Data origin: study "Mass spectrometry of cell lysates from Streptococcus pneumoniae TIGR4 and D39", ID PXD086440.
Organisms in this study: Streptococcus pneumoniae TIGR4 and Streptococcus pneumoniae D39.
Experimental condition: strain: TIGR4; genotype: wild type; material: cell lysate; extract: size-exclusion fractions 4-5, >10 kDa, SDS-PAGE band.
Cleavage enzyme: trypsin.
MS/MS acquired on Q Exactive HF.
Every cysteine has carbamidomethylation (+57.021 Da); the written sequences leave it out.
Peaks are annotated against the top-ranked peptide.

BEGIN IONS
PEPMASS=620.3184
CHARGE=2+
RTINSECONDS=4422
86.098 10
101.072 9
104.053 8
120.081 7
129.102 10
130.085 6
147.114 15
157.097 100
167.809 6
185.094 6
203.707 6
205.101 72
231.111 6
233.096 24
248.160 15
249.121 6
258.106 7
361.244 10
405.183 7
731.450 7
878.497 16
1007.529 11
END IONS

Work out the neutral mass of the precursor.
M = (m/z − 1.00728) × 2 = 1238.622 Da.

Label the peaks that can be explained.
147.114 is y1+; 248.160 is y2+; 361.244 is y3+; 878.497 is y7+; 1007.529 is y8+; 233.096 is b2+; 129.102 is y1-H2O+; 130.085 is y1-NH3+; 205.101 is a2+; 258.106 is internal EQ; 86.098 is imm. L/I; 101.072 is imm. Q; 104.053 is imm. M; 120.081 is imm. F

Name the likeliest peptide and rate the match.
TMEFEQLLTK
Est. probability: 99%
Lower-ranked matches: none in contention

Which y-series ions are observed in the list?
y1, y2, y3, y7 and y8.

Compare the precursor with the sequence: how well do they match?
Theoretical m/z 620.3181; mass error +0.5 ppm.

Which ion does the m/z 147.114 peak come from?
The peak at m/z 147.114 comes from y1+, that is, the last residue (K), charge 1+.